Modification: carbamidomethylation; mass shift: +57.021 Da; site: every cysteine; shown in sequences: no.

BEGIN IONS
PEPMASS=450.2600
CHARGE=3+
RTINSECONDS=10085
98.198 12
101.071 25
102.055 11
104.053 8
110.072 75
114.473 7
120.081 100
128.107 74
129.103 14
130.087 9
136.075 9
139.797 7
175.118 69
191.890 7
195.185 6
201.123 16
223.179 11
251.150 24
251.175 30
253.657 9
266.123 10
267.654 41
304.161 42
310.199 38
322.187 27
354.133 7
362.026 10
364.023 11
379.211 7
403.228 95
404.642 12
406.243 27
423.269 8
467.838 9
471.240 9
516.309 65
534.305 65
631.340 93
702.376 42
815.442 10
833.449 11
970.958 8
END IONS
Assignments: 175.118 = y1, 304.161 = y2, 403.228 = y3, 516.309 = y4, 631.340 = y5, 702.376 = y6, 406.243 = b3, 534.305 = b4, 267.654 = b4++, 833.449 = b7, 251.175 = b2-H2O, 815.442 = b7-H2O, 128.107 = a1, 251.150 = int LH, 266.123 = int HQ, 101.071 = imm. Q, 102.055 = imm. E, 110.072 = imm. H
Candidate peptides:
* [+42.0106]-LLHQLADLVER (near certain, 99%)
Mods: acetylation on the N-terminus | Molecular formula: C60H101N17O18 | Calculated mass: 1347.7510 Da | Precursor error: +5.3 ppm | Share of listed intensity explained: 69% | Observed mass: 1347.758 Da | Order taken from the database: L1-H3

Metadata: The sample was obtained from Homo sapiens. Sample details: material: cultured cells; medium: RPMI 1640 with 10% fetal calf serum. Digested with trypsin. The spectra were recorded with HCD fragmentation.